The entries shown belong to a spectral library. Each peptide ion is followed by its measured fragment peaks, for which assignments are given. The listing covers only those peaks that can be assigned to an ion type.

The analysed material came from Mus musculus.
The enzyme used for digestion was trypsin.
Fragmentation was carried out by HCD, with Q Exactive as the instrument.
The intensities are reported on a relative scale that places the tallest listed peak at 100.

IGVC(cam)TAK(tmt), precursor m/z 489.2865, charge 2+
- 133.043   61 "imm C(cam)"
- 143.118   10 "a2"
- 171.113   41 "b2"
- 230.170   48 "whole tag"
- 270.181   7 "b3"
- 345.693   7 "y4-H2O^2"
- 354.699   6 "y4^2"
- 376.275   72 "y1"
- 447.312   100 "y2"
- 503.265   9 "a5"
- 530.349   6 "y3-H2O"
- 531.261   18 "b5"
- 548.360   92 "y3"
- 708.390   61 "y4"
- 864.480   11 "y6"
Probability: 99%